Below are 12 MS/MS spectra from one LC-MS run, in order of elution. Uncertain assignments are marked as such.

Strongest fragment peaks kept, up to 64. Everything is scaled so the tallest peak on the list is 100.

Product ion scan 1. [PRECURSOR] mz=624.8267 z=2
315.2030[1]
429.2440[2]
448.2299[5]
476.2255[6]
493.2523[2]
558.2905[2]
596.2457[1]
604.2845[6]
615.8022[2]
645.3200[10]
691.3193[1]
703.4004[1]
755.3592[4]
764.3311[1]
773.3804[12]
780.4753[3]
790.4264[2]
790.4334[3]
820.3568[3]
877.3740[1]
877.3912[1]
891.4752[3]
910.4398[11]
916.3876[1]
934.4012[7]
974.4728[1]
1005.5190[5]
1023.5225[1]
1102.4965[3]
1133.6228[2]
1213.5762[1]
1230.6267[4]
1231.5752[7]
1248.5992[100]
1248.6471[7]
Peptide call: DKNTSSEVLQK (0.90)
PTMs: none; Precursor error: +2.5 ppm; Matched intensity: 10%; Precursor neutral mass: 1247.639 Da
Peaks accounted for: y6 703.4004, y7 790.4334, y8 891.4752, b9 974.4728, y9 1005.5190, y10 1133.6228, p 1248.6471

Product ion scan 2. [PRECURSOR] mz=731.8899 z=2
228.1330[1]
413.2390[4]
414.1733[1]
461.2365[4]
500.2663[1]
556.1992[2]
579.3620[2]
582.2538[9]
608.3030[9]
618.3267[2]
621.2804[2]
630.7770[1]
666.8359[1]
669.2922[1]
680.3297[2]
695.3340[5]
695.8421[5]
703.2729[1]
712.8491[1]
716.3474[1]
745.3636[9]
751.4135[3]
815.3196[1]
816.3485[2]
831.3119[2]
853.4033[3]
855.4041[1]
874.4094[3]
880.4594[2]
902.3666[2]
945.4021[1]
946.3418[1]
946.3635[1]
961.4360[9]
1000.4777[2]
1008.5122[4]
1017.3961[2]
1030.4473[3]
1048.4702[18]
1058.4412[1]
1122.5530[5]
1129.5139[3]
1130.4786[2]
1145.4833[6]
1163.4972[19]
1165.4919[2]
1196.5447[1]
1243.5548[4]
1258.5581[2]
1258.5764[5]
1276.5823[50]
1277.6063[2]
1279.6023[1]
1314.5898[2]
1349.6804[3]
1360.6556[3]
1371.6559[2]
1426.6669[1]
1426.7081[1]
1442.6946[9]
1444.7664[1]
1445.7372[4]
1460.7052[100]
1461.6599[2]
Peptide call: LNLNQEGDKYIR (0.90)
PTMs: none; Precursor error: +5.2 ppm; Matched intensity: 8%; Precursor neutral mass: 1461.765 Da
Peaks accounted for: b2 228.1330, y4 579.3620, y10^2 618.3267, y11-17^2 666.8359, b6-17 695.3340, y6 751.4135, y7 880.4594, y8 1008.5122, y9 1122.5530, y11 1349.6804
Probable co-eluting peptide: ALLDSSEHFENAK/2 at m/z 730.86, with b4 413.2390, y4 461.2365, y5 608.3030, b7 716.3474, y6 745.3636, b8 853.4033, y7 874.4094, y8 961.4360, b9 1000.4777, y9 1048.4702, b10 1129.5139, y10 1163.4972, b11 1243.5548, y11 1276.5823, b12 1314.5898

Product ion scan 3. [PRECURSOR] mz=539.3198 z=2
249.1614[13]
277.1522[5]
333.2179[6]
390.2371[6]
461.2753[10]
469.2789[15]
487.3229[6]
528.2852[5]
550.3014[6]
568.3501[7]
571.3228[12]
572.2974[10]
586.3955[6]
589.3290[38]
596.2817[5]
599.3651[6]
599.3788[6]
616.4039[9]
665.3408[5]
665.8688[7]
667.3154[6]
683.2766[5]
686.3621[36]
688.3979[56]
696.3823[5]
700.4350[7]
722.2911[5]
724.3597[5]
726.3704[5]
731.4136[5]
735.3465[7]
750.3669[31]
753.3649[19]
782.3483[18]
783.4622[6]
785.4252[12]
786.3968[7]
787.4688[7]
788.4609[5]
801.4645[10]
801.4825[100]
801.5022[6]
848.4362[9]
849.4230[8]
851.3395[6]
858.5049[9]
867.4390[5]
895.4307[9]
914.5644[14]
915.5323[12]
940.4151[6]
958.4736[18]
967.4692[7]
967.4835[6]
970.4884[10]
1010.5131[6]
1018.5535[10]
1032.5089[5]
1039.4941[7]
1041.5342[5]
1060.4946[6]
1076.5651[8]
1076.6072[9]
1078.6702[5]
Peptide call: YILVQQVSK (0.99)
PTMs: none; Precursor error: +1.9 ppm; Matched intensity: 39%; Precursor neutral mass: 1076.625 Da
Peaks accounted for: a2 249.1614, b2 277.1522, b3 390.2371, y4 461.2753, int LVQQ 469.2789, y5-18 571.3228, y5-17 572.2974, y5 589.3290, y6 688.3979, y7-18 783.4622, y7 801.4825, y8 914.5644

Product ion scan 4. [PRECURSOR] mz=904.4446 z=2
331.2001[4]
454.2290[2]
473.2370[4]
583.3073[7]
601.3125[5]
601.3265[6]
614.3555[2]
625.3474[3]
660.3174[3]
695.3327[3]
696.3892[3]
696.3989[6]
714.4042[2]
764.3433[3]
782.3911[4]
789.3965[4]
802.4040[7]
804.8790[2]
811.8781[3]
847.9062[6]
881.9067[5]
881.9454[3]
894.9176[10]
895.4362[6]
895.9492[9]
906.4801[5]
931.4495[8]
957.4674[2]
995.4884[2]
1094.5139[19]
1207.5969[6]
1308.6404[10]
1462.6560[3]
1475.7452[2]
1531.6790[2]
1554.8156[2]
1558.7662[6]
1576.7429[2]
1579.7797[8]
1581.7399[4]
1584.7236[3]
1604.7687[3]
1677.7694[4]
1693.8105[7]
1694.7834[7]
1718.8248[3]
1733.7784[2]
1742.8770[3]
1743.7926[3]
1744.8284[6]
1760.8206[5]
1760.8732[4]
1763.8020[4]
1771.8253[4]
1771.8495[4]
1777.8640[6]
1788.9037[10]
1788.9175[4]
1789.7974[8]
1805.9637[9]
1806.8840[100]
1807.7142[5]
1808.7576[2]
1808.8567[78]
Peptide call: LIDSATIYENEEVVGR (0.90)
PTMs: none; Precursor error: -14.0 ppm; Matched intensity: 19%; Precursor neutral mass: 1806.875 Da
Peaks accounted for: b6-18 583.3073, b6 601.3125, b7-18 696.3892, b7 714.4042, y7 802.4040, y15^2 847.9062, p-17^2 895.9492, y8 931.4495, y9 1094.5139, y10 1207.5969, y11 1308.6404, b14-18 1558.7662, y14 1581.7399

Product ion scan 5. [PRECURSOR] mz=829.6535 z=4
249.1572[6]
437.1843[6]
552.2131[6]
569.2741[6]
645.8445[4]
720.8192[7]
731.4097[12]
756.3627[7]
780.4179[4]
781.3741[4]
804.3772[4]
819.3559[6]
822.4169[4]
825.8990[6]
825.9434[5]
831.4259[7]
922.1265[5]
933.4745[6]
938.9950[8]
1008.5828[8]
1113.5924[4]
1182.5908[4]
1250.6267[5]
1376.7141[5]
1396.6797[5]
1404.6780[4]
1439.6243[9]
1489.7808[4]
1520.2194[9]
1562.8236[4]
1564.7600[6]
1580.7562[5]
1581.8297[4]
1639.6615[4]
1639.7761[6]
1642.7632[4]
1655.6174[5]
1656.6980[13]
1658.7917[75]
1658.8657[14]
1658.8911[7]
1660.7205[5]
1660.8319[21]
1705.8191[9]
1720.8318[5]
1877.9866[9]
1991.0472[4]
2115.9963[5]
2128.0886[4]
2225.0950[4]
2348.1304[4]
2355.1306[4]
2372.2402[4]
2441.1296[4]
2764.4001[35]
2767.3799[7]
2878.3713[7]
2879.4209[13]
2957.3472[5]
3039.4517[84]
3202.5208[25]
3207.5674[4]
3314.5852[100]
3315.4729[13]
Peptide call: LYC[+57.0215]DPTGHFPHNPEPLKEHLGDIC[+57.0215]ELVK (0.90)
PTMs: carbamidomethylation on C3 and carbamidomethylation on C24; Precursor error: -0.1 ppm; Matched intensity: 34%; Precursor neutral mass: 3314.585 Da
Peaks accounted for: a2 249.1572, b3 437.1843, b4 552.2131, y14^2 825.9434, y24^3 922.1265, y8 933.4745, y16^2 938.9950, b12 1439.6243, y26^2 1520.2194, y17 1991.0472, b18-17 2115.9963, y18 2128.0886, y20 2372.2402, y24 2764.4001, y25 2879.4209, b25 2957.3472, y26 3039.4517, y27 3202.5208

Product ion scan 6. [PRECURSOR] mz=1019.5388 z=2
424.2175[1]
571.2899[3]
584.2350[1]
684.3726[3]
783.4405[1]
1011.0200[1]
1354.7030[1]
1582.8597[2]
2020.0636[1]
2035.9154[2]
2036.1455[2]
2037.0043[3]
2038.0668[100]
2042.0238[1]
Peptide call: ATDNAQALKNDLVIFYNK (0.60)
Precursor neutral mass: 2037.063 Da
Peaks accounted for: y3 424.2175, y4 571.2899, b6-17 584.2350, y5 684.3726, y6 783.4405, p-17^2 1011.0200, b13 1354.7030, p 2038.0668

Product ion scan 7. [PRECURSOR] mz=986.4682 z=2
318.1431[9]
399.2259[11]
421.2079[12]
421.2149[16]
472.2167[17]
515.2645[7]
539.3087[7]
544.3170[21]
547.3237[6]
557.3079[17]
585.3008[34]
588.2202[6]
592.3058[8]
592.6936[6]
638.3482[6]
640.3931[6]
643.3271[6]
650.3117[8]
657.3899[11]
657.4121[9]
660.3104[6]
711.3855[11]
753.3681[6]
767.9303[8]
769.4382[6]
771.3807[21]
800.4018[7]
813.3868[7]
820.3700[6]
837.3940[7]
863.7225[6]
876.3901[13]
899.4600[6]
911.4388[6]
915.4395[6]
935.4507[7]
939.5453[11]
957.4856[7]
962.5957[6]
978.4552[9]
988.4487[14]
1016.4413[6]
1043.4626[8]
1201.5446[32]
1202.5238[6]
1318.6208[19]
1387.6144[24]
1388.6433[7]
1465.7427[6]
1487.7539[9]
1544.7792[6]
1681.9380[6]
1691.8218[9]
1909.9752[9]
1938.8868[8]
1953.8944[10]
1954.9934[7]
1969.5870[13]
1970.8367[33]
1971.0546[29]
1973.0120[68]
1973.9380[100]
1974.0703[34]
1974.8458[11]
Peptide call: VWDALWGTETYSEWTK (0.90)
PTMs: none; Precursor error: +8.5 ppm; Matched intensity: 20%; Precursor neutral mass: 1970.922 Da
Peaks accounted for: b4 472.2167, a5 557.3079, b5 585.3008, y5 650.3117, b6-18 753.3681, b6 771.3807, b8-18 911.4388, y8 1043.4626, y10 1201.5446, y11 1387.6144

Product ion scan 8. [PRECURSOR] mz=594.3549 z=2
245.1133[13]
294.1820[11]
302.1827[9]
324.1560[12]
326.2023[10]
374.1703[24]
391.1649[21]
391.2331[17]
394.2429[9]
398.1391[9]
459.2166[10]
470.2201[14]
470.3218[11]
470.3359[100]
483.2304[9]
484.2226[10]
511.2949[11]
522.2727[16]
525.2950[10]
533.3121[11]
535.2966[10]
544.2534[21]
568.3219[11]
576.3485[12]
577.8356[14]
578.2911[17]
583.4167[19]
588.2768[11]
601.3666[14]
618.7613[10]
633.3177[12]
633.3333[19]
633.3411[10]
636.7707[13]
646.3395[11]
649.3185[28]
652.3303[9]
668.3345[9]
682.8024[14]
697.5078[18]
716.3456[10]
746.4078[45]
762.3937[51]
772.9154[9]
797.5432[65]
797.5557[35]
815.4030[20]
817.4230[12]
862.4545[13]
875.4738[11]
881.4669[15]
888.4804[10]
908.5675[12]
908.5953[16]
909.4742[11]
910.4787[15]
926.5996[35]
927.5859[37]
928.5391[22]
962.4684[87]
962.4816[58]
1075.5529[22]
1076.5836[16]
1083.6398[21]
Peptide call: NFETLIPLLK (0.90)
PTMs: none; Precursor error: -0.8 ppm; Matched intensity: 19%; Precursor neutral mass: 1186.695 Da
Peaks accounted for: b3 391.1649, y4 470.3359, y5 583.4167, b5-17 588.2768, y7 797.5557, y8-18 908.5953, y8 926.5996

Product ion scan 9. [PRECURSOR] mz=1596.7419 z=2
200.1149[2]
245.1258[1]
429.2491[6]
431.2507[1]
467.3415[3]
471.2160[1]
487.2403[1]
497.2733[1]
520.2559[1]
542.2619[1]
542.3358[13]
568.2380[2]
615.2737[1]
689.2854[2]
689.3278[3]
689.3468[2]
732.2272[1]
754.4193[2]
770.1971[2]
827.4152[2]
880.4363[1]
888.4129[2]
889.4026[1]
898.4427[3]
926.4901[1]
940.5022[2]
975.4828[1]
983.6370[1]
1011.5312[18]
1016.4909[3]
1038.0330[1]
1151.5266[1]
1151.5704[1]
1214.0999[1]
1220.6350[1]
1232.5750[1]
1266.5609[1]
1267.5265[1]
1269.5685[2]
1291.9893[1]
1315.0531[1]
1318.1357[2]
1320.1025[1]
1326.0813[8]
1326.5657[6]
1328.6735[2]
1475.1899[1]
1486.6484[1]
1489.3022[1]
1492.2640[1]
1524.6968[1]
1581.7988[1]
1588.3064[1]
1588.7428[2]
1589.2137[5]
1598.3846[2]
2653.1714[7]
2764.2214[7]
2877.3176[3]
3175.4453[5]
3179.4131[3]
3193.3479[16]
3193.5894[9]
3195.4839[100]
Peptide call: MIALLPDWAPGYYSQGYSYQQAGNNDAAK (0.90)
PTMs: none; Precursor error: +1.1 ppm; Matched intensity: 26%; Precursor neutral mass: 3191.469 Da
Peaks accounted for: b4 429.2491, b5 542.3358, int PGYYS 568.2380, y6-17 615.2737, y7 689.3278, b7 754.4193, y9 888.4129, b8 940.5022, b9 1011.5312, y10 1016.4909, y12 1266.5609, y24^2 1326.0813, b12 1328.6735, y14 1486.6484, y25 2764.2214, y26 2877.3176

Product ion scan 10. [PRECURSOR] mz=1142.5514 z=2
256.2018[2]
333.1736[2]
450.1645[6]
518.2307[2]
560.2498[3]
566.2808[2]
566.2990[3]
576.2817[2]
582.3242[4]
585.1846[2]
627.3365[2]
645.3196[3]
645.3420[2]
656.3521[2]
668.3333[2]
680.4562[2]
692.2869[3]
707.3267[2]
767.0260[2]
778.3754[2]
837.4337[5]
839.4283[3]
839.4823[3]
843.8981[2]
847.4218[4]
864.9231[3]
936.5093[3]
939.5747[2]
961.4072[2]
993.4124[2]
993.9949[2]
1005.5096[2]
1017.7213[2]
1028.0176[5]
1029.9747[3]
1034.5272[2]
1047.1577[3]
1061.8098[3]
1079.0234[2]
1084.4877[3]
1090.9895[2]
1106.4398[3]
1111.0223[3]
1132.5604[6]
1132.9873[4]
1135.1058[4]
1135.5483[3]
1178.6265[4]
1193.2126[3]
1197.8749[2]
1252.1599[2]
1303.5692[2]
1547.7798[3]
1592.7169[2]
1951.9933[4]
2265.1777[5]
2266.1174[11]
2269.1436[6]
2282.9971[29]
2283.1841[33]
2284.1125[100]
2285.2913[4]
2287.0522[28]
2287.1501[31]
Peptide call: GYNDIEEGDILEVYEEVAVK (0.90)
PTMs: none; Precursor error: +3.9 ppm; Matched intensity: 6%; Precursor neutral mass: 2283.088 Da
Peaks accounted for: b4 450.1645, b6 692.2869, y7 837.4337, y8 936.5093, y10 1178.6265, b14-18 1592.7169

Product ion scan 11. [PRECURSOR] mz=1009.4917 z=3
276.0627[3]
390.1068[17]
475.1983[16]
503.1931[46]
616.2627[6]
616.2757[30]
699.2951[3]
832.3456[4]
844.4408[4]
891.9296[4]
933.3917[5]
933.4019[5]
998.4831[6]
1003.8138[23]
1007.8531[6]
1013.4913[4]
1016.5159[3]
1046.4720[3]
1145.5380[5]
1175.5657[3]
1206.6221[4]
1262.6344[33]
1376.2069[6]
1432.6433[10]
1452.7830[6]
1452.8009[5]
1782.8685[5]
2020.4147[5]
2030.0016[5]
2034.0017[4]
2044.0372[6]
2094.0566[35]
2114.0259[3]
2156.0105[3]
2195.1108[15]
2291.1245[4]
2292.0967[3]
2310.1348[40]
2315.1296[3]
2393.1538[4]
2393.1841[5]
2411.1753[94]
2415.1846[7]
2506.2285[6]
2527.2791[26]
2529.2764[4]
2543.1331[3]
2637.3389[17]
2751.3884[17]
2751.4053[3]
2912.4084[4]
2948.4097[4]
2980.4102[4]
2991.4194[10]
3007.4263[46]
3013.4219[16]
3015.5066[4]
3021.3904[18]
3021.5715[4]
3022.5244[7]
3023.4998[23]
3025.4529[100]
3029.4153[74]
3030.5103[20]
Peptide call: DC[+57.0215]NILTDTPTIFC[+57.0215]VLTDDTKEQSIAR (0.90)
PTMs: carbamidomethylation on C2 and carbamidomethylation on C13; Precursor error: +5.3 ppm; Matched intensity: 47%; Precursor neutral mass: 3025.453 Da
Peaks accounted for: b2 276.0627, b3 390.1068, a4 475.1983, b4 503.1931, b5 616.2757, b7 832.3456, y15^2 891.9296, b8 933.4019, p-17^3 1003.8138, y10-17 1145.5380, y22^2 1262.6344, y24^2 1376.2069, y15 1782.8685, y18 2094.0566, y19 2195.1108, y20-18 2292.0967, y20 2310.1348, y21-18 2393.1538, y21 2411.1753, y22-18 2506.2285, y23 2637.3389, y24 2751.3884

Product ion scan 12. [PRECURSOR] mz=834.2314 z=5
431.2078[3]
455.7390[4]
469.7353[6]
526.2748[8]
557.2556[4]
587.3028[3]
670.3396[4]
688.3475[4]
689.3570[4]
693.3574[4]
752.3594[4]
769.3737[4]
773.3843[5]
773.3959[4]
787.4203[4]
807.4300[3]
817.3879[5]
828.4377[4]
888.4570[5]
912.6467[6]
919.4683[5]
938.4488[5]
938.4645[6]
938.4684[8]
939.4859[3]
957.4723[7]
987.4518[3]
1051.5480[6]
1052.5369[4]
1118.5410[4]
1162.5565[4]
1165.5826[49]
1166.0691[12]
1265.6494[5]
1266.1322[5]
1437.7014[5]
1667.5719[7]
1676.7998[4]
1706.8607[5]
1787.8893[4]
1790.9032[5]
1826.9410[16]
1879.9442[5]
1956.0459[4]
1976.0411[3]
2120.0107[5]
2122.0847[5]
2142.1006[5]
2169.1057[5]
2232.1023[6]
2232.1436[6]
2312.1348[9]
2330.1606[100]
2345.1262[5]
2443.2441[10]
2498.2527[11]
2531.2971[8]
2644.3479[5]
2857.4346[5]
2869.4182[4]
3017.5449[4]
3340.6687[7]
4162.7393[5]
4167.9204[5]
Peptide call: TEKPSFTFLVGSTEISIPLSENLDLGEEKEKTEEELK (0.60)
Precursor neutral mass: 4166.121 Da
Peaks accounted for: b8^2 469.7353, b9^2 526.2748, b13-18^2 689.3570, int PSFTFL 693.3574, b7-18 773.3843, b17^2 919.4683, b8 938.4645, b9 1051.5480, y20^2 1165.5826, y22^2 1265.6494, y14 1676.7998, b16-18 1706.8607, y18 2120.0107, y20-18 2312.1348, y20 2330.1606, y21 2443.2441, y27 3017.5449

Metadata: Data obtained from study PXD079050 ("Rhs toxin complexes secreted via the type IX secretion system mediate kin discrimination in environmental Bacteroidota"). Sample from Chryseobacterium nematophagum. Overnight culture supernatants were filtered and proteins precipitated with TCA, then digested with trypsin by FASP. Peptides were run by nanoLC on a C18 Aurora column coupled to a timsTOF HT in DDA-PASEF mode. Sample details: material: culture supernatant (secreted proteins); time: overnight culture; extract: TCA precipitation. The protease here was trypsin. Instrument used: timsTOF HT.